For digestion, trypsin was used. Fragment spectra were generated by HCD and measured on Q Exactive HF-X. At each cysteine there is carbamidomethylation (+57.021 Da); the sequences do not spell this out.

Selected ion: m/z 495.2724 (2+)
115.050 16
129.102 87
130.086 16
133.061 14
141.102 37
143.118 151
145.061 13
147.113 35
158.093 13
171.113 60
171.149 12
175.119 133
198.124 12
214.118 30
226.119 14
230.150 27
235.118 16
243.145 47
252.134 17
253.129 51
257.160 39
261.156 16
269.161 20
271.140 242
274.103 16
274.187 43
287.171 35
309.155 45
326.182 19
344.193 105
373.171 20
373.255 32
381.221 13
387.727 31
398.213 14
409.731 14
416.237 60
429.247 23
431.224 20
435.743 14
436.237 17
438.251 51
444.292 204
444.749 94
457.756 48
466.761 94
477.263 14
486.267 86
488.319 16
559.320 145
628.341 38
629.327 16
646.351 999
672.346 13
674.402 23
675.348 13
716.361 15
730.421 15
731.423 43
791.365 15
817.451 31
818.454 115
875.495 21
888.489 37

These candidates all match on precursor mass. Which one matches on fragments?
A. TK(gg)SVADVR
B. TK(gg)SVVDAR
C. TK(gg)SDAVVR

Choose C, TK(gg)SDAVVR. Ion types: b and y; matched: 9 for A, 7 for B and 11 for C.

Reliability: very strong
Labelled peaks: {"646.351": "y6", "444.292": "y4", "143.118": "internal AV-CO", "559.320": "y5", "175.119": "y1", "344.193": "b2", "444.749": "y7++", "486.267": "precursor-H2O++", "171.113": "internal AV", "274.187": "y2", "257.160": "y2-NH3", "628.341": "y6-H2O", "888.489": "y7", "373.255": "y3", "431.224": "b3", "373.171": "internal SDAV", "326.182": "b2-H2O", "436.237": "y7-NH3++", "629.327": "y6-NH3", "274.103": "internal SDA", "716.361": "b6", "435.743": "y7-H2O++", "158.093": "y1-NH3"}